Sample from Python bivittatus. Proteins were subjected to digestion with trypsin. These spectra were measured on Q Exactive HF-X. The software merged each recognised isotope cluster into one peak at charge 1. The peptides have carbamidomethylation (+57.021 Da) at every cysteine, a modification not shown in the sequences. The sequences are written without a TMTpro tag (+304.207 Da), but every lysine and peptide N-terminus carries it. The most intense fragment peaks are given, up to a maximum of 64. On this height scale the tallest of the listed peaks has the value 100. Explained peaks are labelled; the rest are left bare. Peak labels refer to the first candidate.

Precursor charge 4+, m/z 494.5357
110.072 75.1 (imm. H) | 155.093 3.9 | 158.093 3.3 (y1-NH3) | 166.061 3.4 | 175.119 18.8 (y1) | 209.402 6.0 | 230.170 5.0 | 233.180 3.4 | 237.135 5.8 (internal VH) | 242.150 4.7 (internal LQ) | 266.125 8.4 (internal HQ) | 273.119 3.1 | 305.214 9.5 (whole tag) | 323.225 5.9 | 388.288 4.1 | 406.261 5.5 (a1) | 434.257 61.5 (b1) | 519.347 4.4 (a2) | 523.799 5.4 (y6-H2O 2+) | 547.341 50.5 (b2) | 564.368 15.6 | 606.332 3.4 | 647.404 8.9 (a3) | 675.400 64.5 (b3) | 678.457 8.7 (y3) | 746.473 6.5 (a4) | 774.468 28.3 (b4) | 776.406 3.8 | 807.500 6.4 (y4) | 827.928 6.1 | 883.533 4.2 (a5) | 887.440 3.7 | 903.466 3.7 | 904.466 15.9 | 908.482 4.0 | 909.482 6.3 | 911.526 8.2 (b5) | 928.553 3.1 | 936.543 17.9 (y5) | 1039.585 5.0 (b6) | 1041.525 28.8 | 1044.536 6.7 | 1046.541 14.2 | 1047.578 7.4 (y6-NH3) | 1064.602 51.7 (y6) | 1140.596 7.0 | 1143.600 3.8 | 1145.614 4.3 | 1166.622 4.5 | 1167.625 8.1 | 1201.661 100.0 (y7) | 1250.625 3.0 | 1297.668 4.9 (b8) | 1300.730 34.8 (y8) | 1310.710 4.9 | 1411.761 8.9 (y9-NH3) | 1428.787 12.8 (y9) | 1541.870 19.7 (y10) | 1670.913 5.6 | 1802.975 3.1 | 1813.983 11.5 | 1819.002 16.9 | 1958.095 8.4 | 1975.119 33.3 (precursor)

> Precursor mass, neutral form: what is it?
The calculation (m/z − 1.00728) × 4 returns 1974.114 Da.

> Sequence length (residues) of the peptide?
11 residues in total.

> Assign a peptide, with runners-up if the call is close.
ELQVHQEEAKR
ID confidence: 0.99

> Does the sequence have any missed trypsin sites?
Missed after K10; count 1.

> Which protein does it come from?
Unconventional myosin-XVIIIb (MYO18B, A0A9F3QTZ1), residues 1509 to 1519.

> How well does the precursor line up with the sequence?
We calculate m/z 494.5359, so the error is -0.3 ppm.